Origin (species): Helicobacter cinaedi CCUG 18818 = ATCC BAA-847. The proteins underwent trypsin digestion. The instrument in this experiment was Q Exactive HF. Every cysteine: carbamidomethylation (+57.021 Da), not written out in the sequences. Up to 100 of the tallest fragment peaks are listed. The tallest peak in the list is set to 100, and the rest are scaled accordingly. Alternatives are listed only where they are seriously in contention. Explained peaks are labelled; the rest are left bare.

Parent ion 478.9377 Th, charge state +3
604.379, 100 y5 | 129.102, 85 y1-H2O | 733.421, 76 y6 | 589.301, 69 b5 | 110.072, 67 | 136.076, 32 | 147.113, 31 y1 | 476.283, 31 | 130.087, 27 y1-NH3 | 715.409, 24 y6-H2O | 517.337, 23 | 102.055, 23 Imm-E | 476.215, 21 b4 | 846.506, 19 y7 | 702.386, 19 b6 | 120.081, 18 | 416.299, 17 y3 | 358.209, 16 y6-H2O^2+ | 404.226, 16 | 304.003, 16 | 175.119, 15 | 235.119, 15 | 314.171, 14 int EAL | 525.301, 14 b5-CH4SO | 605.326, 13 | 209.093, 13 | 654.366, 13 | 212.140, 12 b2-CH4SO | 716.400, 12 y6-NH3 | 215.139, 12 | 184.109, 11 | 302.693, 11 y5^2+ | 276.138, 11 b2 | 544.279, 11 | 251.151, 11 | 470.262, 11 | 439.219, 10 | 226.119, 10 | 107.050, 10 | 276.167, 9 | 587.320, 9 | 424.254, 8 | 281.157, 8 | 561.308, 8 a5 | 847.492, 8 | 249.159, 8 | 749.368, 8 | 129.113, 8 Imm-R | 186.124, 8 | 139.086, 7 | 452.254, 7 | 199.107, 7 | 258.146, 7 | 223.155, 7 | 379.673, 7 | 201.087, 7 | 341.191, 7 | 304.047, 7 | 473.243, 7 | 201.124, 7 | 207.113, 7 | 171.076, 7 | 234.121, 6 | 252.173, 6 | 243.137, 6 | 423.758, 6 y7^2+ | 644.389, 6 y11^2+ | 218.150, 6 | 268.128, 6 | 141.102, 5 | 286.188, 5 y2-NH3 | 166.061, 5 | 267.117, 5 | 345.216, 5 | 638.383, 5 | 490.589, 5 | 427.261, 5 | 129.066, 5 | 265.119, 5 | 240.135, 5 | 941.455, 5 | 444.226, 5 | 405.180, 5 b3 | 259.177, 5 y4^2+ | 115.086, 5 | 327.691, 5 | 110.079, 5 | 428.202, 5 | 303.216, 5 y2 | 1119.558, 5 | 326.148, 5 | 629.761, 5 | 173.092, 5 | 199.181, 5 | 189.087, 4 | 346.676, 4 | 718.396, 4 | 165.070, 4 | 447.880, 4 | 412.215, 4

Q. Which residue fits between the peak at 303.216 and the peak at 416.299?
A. Peak-to-peak difference 113.083; matches leucine or isoleucine (L/I), residue mass 113.084.

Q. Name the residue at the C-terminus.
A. Lysine (K).

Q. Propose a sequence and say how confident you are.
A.
1) M[+15.9949]KEALLESTLRK (0.99)

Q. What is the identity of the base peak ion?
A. Peak m/z 604.379 -> y5: the last 5 residues (STLRK), charge 1+.

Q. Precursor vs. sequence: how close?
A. Theoretical m/z 478.9377; mass error 0.0 ppm.

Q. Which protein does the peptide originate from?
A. Methyltransferase domain-containing protein (HCCG_00338, A0ABN0B8I5), residues 1 to 12 (not unique: other genes encoding it, 1).